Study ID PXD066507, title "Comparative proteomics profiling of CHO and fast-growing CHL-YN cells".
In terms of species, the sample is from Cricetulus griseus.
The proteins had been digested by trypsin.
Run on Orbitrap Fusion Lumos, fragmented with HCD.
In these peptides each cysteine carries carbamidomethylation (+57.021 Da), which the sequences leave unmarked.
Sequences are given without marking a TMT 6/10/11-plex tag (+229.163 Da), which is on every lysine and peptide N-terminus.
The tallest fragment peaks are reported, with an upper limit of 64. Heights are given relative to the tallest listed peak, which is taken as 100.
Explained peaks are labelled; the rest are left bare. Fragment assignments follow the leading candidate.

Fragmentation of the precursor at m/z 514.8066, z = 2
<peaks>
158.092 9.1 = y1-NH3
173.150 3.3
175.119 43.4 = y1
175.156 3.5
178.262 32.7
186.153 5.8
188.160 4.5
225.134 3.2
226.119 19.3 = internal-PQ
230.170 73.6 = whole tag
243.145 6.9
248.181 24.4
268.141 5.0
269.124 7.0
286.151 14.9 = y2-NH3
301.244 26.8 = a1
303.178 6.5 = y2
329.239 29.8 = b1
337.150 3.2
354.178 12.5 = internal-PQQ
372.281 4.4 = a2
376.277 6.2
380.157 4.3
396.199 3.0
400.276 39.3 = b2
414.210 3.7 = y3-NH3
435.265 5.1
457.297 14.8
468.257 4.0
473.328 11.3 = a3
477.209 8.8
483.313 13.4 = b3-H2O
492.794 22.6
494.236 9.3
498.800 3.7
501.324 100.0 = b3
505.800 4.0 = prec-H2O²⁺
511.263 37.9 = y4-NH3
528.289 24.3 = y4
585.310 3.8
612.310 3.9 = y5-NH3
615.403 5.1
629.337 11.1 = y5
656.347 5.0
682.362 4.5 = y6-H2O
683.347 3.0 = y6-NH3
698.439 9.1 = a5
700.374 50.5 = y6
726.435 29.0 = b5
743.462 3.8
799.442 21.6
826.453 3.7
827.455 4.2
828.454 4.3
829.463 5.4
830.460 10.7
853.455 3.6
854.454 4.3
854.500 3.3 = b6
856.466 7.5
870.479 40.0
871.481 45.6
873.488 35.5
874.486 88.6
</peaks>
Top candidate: VATPQQR (prob. 99%)
Share of listed intensity explained: 55% | Bond coverage: 5 of 6 | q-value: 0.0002 | Protein's organism: Cricetulus griseus | Residues the ladder does not order: P4-Q5